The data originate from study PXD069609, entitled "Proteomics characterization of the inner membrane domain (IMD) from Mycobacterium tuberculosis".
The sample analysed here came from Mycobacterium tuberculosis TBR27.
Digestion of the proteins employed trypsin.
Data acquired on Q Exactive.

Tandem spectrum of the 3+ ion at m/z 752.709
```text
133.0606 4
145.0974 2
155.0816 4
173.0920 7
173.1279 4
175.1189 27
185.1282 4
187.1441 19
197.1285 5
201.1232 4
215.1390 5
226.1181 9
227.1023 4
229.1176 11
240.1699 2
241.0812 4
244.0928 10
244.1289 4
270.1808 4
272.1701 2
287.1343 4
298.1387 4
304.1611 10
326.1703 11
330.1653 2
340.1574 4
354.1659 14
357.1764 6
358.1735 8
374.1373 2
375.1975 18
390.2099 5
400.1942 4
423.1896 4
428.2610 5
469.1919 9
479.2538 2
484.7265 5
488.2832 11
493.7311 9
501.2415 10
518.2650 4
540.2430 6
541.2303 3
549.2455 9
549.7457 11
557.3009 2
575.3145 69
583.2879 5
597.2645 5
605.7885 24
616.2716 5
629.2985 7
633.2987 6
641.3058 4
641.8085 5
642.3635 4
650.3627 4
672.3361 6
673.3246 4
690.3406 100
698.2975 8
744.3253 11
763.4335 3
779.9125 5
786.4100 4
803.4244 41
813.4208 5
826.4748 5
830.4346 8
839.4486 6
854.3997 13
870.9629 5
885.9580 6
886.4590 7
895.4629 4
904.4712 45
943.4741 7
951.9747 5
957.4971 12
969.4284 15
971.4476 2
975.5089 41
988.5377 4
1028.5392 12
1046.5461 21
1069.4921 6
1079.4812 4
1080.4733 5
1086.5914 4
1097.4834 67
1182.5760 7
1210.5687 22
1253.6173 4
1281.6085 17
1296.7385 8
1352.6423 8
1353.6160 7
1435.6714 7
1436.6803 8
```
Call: (-17.03)-QEIDQTRDQLAATIDSLAER - confident, 99%
Modified residues: cyclisation to pyroglutamate on the N-terminus
Formula: C93H154N28O37
Share of listed intensity explained: 83%
Bond coverage: 18 of 19
From protein: DUF3618 domain-containing protein (A4S10_02643, A0A045K0L1)
Neutral mass: 2255.105 Da
Interpreted peaks: y1 +R (175.1189), y2 +E (304.1611), y3 +A (375.1975), y4 +L (488.2832), y5 +S (575.3145), y6 +D (690.3406), y7 +I (803.4244), y8 +T (904.4712), y9 +A (975.5089), y10 +A (1046.5461), y14 2+ (779.9125), y15 2+ +T (830.4346), y17 2+ +DQ (951.9747), b2 +(-17.03)-QE (241.0812), b3 +I (354.1659), b4 +D (469.1919), b6 +QT (698.2975), b7 +R (854.3997), b8 +D (969.4284), b9 +Q (1097.4834), b9 2+ (549.2455), b10 +L (1210.5687), b10 2+ (605.7885), b11 +A (1281.6085), b11 2+ (641.3058), b12 +A (1352.6423), y2-NH3 (287.1343), y3-NH3 (358.1735), y5-H2O (557.3009), y6-H2O (672.3361), y8-H2O (886.4590), y9-H2O (957.4971), y9-H2O 2+ (479.2538), y10-H2O (1028.5392), y16-NH3 2+ (885.9580), b9-H2O (1079.4812), b9-H2O 2+ (540.2430), b13-H2O (1435.6714), a3 (326.1703), a9 (1069.4921), a10 (1182.5760), a11 (1253.6173), internal-AT-CO (145.0974), internal-AT-H2O (155.0816), internal-AT (173.0920), internal-SL-CO (173.1279), internal-LA (185.1282), internal-TI-CO (187.1441), internal-TI-H2O (197.1285), internal-SL (201.1232), internal-TI (215.1390), internal-AAT-H2O (226.1181), internal-ID (229.1176), internal-DQ (244.0928), internal-AAT (244.1289), internal-TID (330.1653), internal-IDQ (357.1764), internal-RDQ (400.1942), internal-DQTR (501.2415), b9 2+ 13C (549.7457), b11 2+ 13C (641.8085), b9-H2O 13C (1080.4733), b13-H2O 13C (1436.6803)